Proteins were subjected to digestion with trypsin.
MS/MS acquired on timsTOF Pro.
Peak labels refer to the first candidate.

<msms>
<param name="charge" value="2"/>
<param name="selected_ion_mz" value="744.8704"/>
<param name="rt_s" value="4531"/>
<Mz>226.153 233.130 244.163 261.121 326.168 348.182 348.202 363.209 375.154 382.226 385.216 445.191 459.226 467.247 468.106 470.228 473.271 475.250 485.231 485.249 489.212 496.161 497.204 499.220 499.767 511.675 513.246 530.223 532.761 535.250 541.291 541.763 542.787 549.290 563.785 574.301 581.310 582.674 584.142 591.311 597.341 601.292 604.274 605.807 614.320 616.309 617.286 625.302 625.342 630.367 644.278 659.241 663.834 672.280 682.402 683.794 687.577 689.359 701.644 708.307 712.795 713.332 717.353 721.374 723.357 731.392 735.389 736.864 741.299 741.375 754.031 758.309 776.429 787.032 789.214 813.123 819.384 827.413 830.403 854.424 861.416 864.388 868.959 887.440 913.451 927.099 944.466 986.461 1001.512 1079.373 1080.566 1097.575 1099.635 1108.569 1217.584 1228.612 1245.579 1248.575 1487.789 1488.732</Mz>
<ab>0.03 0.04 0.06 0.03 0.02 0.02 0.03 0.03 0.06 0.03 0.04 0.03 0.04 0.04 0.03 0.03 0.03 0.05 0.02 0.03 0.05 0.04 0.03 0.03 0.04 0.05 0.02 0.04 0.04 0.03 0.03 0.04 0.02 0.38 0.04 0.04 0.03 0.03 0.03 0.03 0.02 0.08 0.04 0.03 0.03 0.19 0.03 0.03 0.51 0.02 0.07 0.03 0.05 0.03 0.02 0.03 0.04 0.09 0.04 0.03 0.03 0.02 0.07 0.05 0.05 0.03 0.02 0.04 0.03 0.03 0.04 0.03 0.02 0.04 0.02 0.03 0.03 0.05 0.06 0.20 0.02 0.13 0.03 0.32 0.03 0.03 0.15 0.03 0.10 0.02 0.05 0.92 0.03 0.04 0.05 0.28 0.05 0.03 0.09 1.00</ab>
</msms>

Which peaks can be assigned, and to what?
244.163 = y2; 625.342 = y5; 887.440 = y7; 1097.575 = y9; 549.290 = y9^2+; 1228.612 = y10; 261.121 = b2; 489.212 = b4; 864.388 = b7; 1245.579 = b10; 226.153 = y2-H2O; 363.209 = y3-H2O; 723.357 = y6-NH3; 1080.566 = y9-NH3; 605.807 = y10-H2O^2+; 233.130 = a2; 1488.732 = precursor; 717.353 = int PIFDPF

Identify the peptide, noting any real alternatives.
YPMPIFDPFHPK
Conf.: 99%

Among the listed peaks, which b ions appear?
b2, b4, b7 and b10.

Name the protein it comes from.
Proline-rich protein 36-like (LOC113055276, A0A6P6L0Y4, Carassius auratus), residues 338 to 349 (other genes whose proteins hold it: 4).

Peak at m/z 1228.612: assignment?
The ion observed at m/z 1228.612 is y10. It represents the last 10 residues (MPIFDPFHPK), charge 1+.